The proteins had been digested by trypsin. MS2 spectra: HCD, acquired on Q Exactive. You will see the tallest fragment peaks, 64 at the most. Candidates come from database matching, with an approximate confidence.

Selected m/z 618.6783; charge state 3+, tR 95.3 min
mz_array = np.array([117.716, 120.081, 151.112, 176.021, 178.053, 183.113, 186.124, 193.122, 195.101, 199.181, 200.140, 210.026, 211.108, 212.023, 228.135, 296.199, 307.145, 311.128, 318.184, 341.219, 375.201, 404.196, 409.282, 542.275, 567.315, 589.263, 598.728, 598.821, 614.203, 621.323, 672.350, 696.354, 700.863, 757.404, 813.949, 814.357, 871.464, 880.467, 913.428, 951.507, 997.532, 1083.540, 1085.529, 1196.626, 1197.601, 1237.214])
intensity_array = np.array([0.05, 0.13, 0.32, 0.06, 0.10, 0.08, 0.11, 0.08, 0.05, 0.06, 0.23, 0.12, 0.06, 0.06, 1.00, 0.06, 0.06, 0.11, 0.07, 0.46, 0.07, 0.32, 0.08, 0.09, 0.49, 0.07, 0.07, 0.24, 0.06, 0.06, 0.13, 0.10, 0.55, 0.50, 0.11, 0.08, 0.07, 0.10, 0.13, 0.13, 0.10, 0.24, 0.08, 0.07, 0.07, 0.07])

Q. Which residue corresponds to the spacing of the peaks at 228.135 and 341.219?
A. The difference is 113.084, which corresponds to leucine or isoleucine (L/I), residue mass 113.084.

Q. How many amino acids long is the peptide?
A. Length: 16 residues.

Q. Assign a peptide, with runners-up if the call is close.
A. INLLGFLGLVHC(cam)LPC(cam)K
Chance of being right: 99%
Competing matches: -

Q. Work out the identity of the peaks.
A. 120.081 imm. F | 200.140 a2 | 211.108 b2-NH3 | 228.135 b2 | 307.145 y2 | 341.219 b3 | 375.201 internal GFLG | 404.196 y3 | 542.275 y9++ | 598.821 y10++ | 672.350 y11++ | 700.863 y12++ | 757.404 y13++ | 813.949 y14++ | 913.428 y7 | 1083.540 y9 | 1196.626 y10

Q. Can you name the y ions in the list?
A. y2, y3, y7, y9, y10, y11, y12, y13 and y14.

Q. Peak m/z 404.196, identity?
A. What appears at m/z 404.196 is y3, namely the last 3 residues (PCK), charge 1+.

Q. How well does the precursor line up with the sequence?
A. Computed m/z 618.6758, giving +4.0 ppm error.